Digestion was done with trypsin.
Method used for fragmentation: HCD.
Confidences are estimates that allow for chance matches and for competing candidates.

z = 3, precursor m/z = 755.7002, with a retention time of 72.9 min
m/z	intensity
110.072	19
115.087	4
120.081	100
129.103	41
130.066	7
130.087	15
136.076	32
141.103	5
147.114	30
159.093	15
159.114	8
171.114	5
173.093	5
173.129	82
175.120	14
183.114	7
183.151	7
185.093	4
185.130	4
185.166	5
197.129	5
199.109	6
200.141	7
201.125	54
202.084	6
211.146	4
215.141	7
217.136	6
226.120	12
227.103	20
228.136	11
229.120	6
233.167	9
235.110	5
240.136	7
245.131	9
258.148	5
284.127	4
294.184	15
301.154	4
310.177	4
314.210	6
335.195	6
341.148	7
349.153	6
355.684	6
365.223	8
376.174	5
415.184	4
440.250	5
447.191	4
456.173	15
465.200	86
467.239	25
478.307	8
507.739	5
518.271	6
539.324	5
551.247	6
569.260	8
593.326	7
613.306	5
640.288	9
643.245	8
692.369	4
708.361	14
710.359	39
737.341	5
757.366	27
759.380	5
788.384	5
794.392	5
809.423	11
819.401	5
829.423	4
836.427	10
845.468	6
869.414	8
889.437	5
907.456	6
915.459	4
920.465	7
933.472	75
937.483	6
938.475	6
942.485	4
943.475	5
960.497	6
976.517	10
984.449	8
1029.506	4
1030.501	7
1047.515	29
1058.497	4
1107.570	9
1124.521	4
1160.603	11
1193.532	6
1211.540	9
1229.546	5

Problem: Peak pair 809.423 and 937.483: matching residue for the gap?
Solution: A gap of 128.060 fits glutamine (Q), residue mass 128.059.

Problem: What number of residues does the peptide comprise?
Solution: Number of residues: 20.

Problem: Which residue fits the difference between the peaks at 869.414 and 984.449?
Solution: The interval measures 115.035 and matches asparagine (N) with deamidation, residue mass 115.027.

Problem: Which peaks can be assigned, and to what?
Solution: 110.072 = imm. H, 120.081 = imm. F, 129.103 = y1-18, 130.087 = y1-17, 147.114 = y1, 159.093 = y3-18^2, 202.084 = a2, 335.195 = y3, 355.684 = y6^2, 376.174 = internal-PFM, 613.306 = y5, 643.245 = b5, 710.359 = y6, 809.423 = y7, 869.414 = b7, 920.465 = y8-17, 937.483 = y8, 984.449 = b8, 1124.521 = b10-18, 1211.540 = b11-18, 1229.546 = b11

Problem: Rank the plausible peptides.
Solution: {"DNEFHLLN[Deamidated]GTSVQVPFMTSK": 0.98}

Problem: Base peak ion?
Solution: The identity of the m/z 120.081 peak is imm. F: the immonium ion of phenylalanine.